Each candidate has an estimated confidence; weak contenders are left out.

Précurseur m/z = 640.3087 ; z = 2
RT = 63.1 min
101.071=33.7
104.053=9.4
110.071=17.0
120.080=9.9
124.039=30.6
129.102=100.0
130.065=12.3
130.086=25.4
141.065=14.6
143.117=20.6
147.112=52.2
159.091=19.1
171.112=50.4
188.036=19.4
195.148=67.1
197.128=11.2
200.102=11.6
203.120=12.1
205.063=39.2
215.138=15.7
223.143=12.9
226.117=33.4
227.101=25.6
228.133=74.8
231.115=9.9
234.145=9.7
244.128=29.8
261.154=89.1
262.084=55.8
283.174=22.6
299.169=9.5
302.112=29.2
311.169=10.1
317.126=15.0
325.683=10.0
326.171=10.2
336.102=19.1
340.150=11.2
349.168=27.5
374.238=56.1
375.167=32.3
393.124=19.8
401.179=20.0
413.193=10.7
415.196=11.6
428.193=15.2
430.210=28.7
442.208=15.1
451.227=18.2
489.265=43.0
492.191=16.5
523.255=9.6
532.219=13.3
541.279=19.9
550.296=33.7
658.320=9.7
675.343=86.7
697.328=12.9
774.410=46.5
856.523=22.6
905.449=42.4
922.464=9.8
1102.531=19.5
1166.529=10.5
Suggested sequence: LGGM[+15.9949]MVWDLNK (0.99)
Mods: oxidation on M4; Formula: C56H90N14O16S2; Error: -5.6 ppm; Intensity explained: 64%; Bonds covered: 10 of 10; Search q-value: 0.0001; Precursor neutral mass: 1278.603 Da; Order not fixed by the main ion series: none
Fragment matches: 129.102 [y1-H2O]; 261.154 [y2]; 675.343 [y5]; 228.133 [b3]; 374.238 [y3]; 262.084 [internal GGM[+15.9949]]; 147.112 [y1]; 171.112 [b2]; 774.410 [y6]; 489.265 [y4]; 905.449 [y7]; 205.063 [internal GM[+15.9949]]; 375.167 [b4]; 244.128 [y2-NH3]; 302.112 [internal WD]; 130.086 [y1-NH3]; 143.117 [a2]; 401.179 [internal VWD]; 541.279 [b6-CH4SO]; 393.124 [internal GGM[+15.9949]M]; 1102.531 [y10-CH4SO]; 159.091 [W immonium]; 336.102 [internal GM[+15.9949]M]; 442.208 [b5-CH4SO]; 532.219 [internal MVWD]; 203.120 [internal MV-CO]; 415.196 [internal WDL]; 1166.529 [y10]; 311.169 [b4-CH4SO]; 231.115 [internal MV]; 658.320 [y5-NH3]; 104.053 [M immonium]
Probably co-isolated: HEAIVM[+15.9949]QAVSATGQLMSK (3+, m/z 639.65): 234.145 [y2]; 451.227 [b4]; 550.296 [b5]; 697.328 [b6]; 922.464 [y9]

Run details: Species sampled: Nitrospira moscoviensis. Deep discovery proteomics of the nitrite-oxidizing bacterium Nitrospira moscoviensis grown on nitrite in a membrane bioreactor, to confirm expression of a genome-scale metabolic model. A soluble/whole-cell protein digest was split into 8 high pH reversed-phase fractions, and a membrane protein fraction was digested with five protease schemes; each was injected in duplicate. Conditions of this sample: run type: fraction series; strain: M-1; genome: NZ_CP011801.1; material: cells; medium: NOB mineral salts medium with nitrite; setting: membrane bioreactor, steady state; extract: soluble protein fraction, high pH reversed-phase fractionated; fraction: high pH fraction 7. The sample was digested using trypsin. The instrument used was Q Exactive.